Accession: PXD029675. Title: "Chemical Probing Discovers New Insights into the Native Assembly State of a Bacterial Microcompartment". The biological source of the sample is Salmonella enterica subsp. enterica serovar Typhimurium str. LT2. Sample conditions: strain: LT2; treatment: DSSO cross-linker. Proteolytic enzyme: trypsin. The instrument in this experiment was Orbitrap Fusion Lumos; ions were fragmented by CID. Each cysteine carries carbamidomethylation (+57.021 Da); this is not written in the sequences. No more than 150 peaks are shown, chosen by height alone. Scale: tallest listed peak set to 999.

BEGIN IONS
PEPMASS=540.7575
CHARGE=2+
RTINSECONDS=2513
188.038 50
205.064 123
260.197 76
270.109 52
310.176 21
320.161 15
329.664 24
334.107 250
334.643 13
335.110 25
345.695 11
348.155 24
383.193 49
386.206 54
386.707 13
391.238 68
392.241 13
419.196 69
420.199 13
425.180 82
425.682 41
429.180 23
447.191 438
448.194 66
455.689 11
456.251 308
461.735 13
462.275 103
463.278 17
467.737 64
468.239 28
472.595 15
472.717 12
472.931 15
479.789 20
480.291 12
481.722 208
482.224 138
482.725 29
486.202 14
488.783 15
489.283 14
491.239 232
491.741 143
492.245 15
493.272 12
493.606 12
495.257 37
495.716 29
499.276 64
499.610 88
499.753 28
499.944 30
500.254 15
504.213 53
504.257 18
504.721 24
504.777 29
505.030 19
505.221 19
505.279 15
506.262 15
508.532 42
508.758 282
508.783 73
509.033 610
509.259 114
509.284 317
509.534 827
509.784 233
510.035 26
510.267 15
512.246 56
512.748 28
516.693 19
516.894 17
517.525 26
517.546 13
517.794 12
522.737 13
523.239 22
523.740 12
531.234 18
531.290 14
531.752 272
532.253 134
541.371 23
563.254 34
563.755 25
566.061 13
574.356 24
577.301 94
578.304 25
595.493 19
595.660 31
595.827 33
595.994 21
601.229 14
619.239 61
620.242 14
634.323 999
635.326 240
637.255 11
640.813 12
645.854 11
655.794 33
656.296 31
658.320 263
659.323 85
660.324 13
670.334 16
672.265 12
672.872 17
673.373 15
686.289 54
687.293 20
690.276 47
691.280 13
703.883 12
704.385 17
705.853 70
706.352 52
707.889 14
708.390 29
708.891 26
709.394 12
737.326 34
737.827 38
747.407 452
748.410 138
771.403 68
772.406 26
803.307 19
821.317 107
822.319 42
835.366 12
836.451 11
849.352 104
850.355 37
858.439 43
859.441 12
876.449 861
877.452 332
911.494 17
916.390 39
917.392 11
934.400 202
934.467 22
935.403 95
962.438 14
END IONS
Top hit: GM(ox)ELGDAMLK (confident)
Theoretical neutral mass: 1079.4991 Da
Explained intensity: 52%
Backbone bonds with an ion: 9 of 9
Annotated peaks:
ion	m/z
y6	634.323
y8	876.449
y7	747.407
b4	447.191
y8 M+1	877.452
precursor-CH4SO 2+	508.758
precursor-H2O 2+	531.752
b3	334.107
y6 M+1	635.326
b9	934.400
y7 M+1	748.410
precursor-H2O 2+ M+1	532.253
b2	205.064
precursor-CH4SO 2+ M+1	509.259
b8	821.317
y4	462.275
b9 M+1	935.403
y5	577.301
y2	260.197
a4	419.196
y3	391.238
b4 M+1	448.194
b6	619.239
y9 2+	512.246
b5	504.213
b3-CH4SO	270.109
b4-CH4SO	383.193
b7	690.276
y8-H2O	858.439
b8 M+1	822.319
b9-H2O	916.390
y9 2+ M+1	512.748
b3 M+1	335.110
y5 M+1	578.304
b4-H2O	429.180
b8-H2O	803.307
y4 M+1	463.278
b6-H2O	601.229
b6 M+1	620.242
b5-H2O	486.202
b7 M+1	691.280
a4 M+1	420.199
y3 M+1	392.241
y8-H2O M+1	859.441
b7-H2O	672.265
b9-H2O M+1	917.392